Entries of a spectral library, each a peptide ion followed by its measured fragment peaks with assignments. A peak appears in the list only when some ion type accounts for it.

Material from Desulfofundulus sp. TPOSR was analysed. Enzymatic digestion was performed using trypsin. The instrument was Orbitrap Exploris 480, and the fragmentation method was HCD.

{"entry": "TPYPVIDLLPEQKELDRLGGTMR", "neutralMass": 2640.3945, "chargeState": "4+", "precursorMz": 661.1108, "mass": [136.076, 169.134, 171.113, 175.120, 197.129, 199.109, 227.103, 229.118, 233.130, 261.125, 310.215, 328.188, 342.204, 344.161, 355.163, 360.194, 362.172, 395.722, 425.241, 441.272, 457.245, 468.590, 509.779, 521.251, 543.953, 558.299, 570.329, 570.818, 571.069, 574.301, 581.649, 611.581, 611.834, 619.339, 634.337, 638.348, 651.412, 657.685, 658.023, 671.379, 685.362, 693.865, 695.381, 702.379, 728.399, 760.755, 766.902, 786.405, 790.438, 806.424, 806.914, 807.413, 815.110, 815.428, 871.499, 871.969, 881.483, 899.491, 928.512, 986.025, 994.559, 1012.576, 1034.045, 1042.571, 1092.109, 1140.633], "intensity": [23, 12, 11, 3, 11, 12, 3, 2, 8, 6, 3, 1, 3, 2, 1, 2, 8, 4, 8, 1, 2, 1, 2, 1, 37, 2, 2, 8, 11, 5, 3, 5, 7, 1, 1, 8, 4, 3, 4, 2, 2, 2, 8, 11, 5, 27, 9, 14, 3, 2, 5, 6, 7, 100, 2, 12, 3, 9, 8, 14, 1, 3, 1, 20, 4, 1], "ann": ["imm(Y)", "PV-CO internal", "a2", "y1", "PV internal", "b2", "PE internal", "ID internal", "PY-CO internal", "PY internal", "PVI internal", "VID internal", "IDL internal", "b3-H2O", "PEQ internal", "YPV internal", "b3", "y7 2+", "PVID internal", "VIDL internal", "PYPV internal", "y12 3+", "y9 2+", "y5", "y14 3+", "b5", "PYPVI internal", "y20 4+", "y20 4+ isotope", "y10 2+", "y15 3+", "y21 4+", "y21 4+ isotope", "y16 3+", "y6", "y11 2+", "PVIDLL internal", "y17 3+", "y17 3+ isotope", "b6", "PYPVID internal", "y12-NH3 2+", "y18 3+", "y12 2+", "y19 3+", "y20 3+", "y13 2+", "b7", "y7", "y14-H2O 2+", "y14-NH3 2+", "y14-NH3 2+ isotope", "y21 3+", "y14 2+", "a8", "y15 2+", "b8-H2O", "b8", "y16 2+", "y17 2+", "b9-H2O", "b9", "y18-NH3 2+", "y18 2+", "y19 2+", "y20 2+"]}
Confidence: firm, 99%

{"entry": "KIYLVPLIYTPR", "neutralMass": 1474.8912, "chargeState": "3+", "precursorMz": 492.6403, "mass": [136.076, 175.120, 183.151, 211.145, 272.172, 373.223, 430.260, 518.347, 536.284, 589.407, 617.406, 649.373, 762.453, 827.542, 859.512], "intensity": [20, 19, 32, 26, 20, 29, 14, 13, 90, 29, 100, 92, 33, 40, 22], "ann": ["imm(Y)", "y1", "PL-CO internal", "PL internal", "y2", "y3", "y7 2+", "b4", "y4", "a5", "b5", "y5", "y6", "b7", "y7"]}
Confidence: firm, 99%

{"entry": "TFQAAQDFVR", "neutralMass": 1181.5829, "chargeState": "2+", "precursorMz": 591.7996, "mass": [101.071, 120.081, 158.094, 172.109, 175.119, 200.104, 221.129, 231.114, 249.125, 257.163, 271.143, 274.189, 276.135, 315.133, 332.678, 347.172, 359.170, 359.681, 368.192, 377.183, 421.258, 448.220, 458.737, 467.746, 519.261, 536.285, 646.336, 647.319, 664.345, 735.381, 789.393, 806.419, 917.452, 934.478], "intensity": [33, 15, 1, 3, 12, 8, 100, 2, 22, 2, 3, 4, 7, 1, 1, 2, 2, 2, 1, 11, 16, 4, 38, 3, 3, 22, 2, 6, 23, 52, 3, 94, 27, 68], "ann": ["imm(Q)", "imm(F)", "y1-NH3", "QA-CO internal", "y1", "QA internal", "a2", "b2-H2O", "b2", "y2-NH3", "QAA internal", "y2", "FQ internal", "AQD internal", "y5 2+", "FQA internal", "b3-H2O", "y6-NH3 2+", "y6 2+", "b3", "y3", "b4", "y8-H2O 2+", "y8 2+", "b5", "y4", "y5-H2O", "b6", "y5", "y6", "y7-NH3", "y7", "y8-NH3", "y8"]}
Confidence: firm, 99%

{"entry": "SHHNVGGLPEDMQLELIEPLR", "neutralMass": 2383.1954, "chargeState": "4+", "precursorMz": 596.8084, "mass": [101.072, 102.056, 104.054, 175.120, 193.135, 340.189, 342.131, 344.146, 345.161, 368.230, 385.259, 401.704, 514.300, 572.265, 575.276, 601.228, 627.386, 632.291, 637.785, 689.314, 701.814, 740.468, 758.356, 774.402, 802.397, 822.878, 869.510, 982.597, 1143.525, 1274.557], "intensity": [20, 24, 22, 19, 6, 45, 41, 7, 10, 10, 71, 14, 100, 66, 11, 15, 68, 6, 15, 18, 38, 55, 17, 22, 69, 13, 42, 27, 10, 7], "ann": ["imm(Q)", "imm(E)", "imm(M)", "y1", "y3 2+", "LPE internal", "PED internal", "b3-H2O", "b7 2+", "y3-NH3", "y3", "b8 2+", "y4", "b11 2+", "b5", "PEDMQ internal", "y5", "b6", "b12 2+", "b7", "b13 2+", "y6", "b14 2+", "a8", "b8", "b15 2+", "y7", "y8", "b11", "b12"]}
Confidence: firm, 99%